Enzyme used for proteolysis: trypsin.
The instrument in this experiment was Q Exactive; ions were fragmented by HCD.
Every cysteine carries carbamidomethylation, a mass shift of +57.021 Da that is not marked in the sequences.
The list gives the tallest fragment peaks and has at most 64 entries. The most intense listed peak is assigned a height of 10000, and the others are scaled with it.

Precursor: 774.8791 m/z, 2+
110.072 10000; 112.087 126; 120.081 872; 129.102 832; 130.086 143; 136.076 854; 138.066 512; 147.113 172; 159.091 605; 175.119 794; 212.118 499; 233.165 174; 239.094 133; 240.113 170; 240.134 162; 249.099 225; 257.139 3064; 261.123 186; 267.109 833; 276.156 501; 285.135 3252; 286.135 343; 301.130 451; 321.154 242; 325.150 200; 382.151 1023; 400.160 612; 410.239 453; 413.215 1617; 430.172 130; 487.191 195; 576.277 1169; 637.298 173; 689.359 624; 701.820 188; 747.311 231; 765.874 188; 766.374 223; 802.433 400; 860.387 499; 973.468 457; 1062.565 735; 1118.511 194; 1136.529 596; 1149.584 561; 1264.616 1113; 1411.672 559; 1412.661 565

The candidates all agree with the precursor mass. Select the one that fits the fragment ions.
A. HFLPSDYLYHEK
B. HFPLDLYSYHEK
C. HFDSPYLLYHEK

Answer: C

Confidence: 99%
Ions assigned:
110.07 H immonium
285.14 b2
257.14 a2
413.22 y3
576.28 y4
1264.62 y10
382.15 b3-H2O
120.08 F immonium
136.08 Y immonium
267.11 int HE
129.10 y1-H2O
1062.57 y8
689.36 y5
400.16 b3
1136.53 b9
1149.58 y9
1411.67 y11
276.16 y2
860.39 b7
973.47 b8
301.13 int YH
802.43 y6
747.31 b6
249.10 int HE-H2O
766.37 parent-NH3^2
487.19 b4
1118.51 b9-H2O
701.82 b11^2
765.87 parent-H2O^2
261.12 int PY
637.30 b10^2
147.11 y1
130.09 y1-NH3
430.17 int YHE